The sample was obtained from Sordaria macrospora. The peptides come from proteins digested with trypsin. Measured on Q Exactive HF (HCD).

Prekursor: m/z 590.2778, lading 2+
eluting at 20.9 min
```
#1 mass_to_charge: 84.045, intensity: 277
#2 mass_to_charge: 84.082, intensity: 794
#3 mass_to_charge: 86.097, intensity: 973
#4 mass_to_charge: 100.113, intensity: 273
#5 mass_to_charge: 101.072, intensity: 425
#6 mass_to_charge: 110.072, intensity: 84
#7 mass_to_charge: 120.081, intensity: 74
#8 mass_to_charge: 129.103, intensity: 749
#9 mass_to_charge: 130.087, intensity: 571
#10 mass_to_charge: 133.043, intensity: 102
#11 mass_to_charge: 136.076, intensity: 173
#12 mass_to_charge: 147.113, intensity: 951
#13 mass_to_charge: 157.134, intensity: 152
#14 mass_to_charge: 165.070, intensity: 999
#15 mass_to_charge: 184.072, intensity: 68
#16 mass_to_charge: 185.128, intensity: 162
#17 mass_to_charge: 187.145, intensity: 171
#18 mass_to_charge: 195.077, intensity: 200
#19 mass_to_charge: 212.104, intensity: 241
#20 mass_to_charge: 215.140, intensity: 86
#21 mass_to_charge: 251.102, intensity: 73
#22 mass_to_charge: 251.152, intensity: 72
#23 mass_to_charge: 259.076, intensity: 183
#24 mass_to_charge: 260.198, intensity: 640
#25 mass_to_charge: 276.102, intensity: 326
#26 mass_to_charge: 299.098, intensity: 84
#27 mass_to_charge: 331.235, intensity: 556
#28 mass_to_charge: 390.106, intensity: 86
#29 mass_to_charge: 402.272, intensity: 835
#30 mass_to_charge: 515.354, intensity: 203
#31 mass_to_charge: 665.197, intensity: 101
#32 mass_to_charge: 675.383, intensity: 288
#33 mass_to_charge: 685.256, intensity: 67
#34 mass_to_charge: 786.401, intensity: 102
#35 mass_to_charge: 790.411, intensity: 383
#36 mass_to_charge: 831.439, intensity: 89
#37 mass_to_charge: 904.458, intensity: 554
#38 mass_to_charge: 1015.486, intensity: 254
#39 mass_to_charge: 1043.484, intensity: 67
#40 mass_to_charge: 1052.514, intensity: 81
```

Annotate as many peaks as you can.
147.11 y1 +K; 260.20 y2 +L; 331.24 y3 +A; 402.27 y4 +A; 515.35 y5 +I; 675.38 y6 +C[Carbamidomethyl]; 790.41 y7 +D; 904.46 y8 +N; 276.10 b2 +M[Oxidation]Q; 665.20 b5 +NDC[Carbamidomethyl]; 129.10 y1-18; 130.09 y1-17; 1015.49 y9-17; 212.10 b2-64; 259.08 b2-17; 157.13 IA-28 internal; 185.13 IA internal; 390.11 NDC[Carbamidomethyl] internal; 84.05 immonium Q-17; 84.08 immonium K-17; 86.10 immonium L/I; 101.07 immonium Q; 133.04 immonium C(cam)

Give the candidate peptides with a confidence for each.
M[Oxidation]QNDC[Carbamidomethyl]IAALK
Posterior probability: 0.99
Could also be: nothing close

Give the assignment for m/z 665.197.
m/z 665.197, ion b5, the first 5 residues (MQNDC), charge 1+.

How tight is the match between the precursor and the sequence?
The expected m/z is 590.2785, making the error -1.1 ppm.

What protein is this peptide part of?
Xaa-Pro aminopeptidase (SMACR_04549, A0A8S8ZHE1), residues 328 to 337.

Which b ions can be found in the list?
b2 and b5.